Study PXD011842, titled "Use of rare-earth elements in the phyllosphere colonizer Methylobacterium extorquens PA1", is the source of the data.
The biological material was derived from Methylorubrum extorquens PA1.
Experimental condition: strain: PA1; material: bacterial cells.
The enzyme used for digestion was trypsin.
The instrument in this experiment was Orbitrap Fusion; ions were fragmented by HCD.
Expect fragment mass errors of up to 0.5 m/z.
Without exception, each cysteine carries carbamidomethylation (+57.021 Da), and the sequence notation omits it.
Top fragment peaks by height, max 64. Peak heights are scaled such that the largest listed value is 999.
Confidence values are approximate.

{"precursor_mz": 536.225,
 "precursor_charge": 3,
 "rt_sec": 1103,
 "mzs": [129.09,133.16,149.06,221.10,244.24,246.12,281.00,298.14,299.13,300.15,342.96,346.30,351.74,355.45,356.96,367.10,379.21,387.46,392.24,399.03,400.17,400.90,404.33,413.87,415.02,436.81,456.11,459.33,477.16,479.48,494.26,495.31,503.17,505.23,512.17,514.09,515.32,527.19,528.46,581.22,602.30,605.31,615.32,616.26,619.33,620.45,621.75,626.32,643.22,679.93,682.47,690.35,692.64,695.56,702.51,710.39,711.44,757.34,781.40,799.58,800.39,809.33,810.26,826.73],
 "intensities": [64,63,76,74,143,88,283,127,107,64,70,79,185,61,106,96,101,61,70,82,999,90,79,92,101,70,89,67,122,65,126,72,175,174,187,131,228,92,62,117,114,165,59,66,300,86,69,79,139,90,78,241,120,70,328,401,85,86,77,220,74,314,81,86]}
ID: CHTIMNCANTCPK 0.99
Share of listed intensity explained: 25%
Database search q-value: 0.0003
From protein: Succinate dehydrogenase iron-sulfur subunit (sdhB, Q84FZ2)
Position in protein: 242-254
Species: Methylorubrum extorquens
Residues whose order the peaks leave open: C1-H2, T3-I4, P12-K13
Assignments:
- 244.24: y2
- 404.33: y3
- 505.23: y4
- 619.33: y5
- 690.35: y6
- 298.14: b2
- 512.17: b4
- 643.22: b5
- 757.34: b6
- 379.21: b6 2+
- 459.33: b7 2+
- 682.47: b11 2+
- 129.09: y1-H2O
- 494.26: b4-H2O
- 615.32: a5
- 602.30: b10 2+ or y5-NH3
- 620.45: y5 13C